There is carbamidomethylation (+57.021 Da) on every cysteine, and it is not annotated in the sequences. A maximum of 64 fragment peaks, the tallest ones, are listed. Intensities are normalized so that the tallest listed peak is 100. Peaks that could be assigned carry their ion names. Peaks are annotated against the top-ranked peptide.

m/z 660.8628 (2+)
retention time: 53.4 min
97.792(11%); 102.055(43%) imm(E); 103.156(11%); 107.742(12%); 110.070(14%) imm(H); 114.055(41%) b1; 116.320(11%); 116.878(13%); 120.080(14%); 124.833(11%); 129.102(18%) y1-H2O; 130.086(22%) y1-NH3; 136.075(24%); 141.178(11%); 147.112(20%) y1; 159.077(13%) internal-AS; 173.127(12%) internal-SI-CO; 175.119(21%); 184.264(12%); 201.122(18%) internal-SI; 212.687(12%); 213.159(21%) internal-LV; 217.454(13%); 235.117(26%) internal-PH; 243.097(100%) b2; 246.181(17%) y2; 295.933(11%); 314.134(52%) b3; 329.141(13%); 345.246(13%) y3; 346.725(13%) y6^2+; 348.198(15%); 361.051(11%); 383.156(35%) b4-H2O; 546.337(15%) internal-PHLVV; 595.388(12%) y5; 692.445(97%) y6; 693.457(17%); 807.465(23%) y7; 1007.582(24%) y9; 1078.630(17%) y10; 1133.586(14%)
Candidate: [Acetyl]-AEASIDPHLVVK
Est. probability: 0.99
Competing matches: none
Mods: acetylation on the N-terminus
Molecular formula: C59H97N15O19
Error: +1.9 ppm
Share of listed intensity explained: 72%
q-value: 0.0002
Observed mass: 1319.711 Da
Order not shown by the fragments: S4-I5, H8-L9

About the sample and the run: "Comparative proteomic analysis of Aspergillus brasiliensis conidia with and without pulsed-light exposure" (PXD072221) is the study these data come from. The material is from Aspergillus brasiliensis CBS 101740. Experimental condition: strain: CBS 101740; material: conidia; treatment: pulsed light; dose: 1.24 J/cm2. Proteins were cut into peptides with trypsin. Instrument = Q Exactive HF.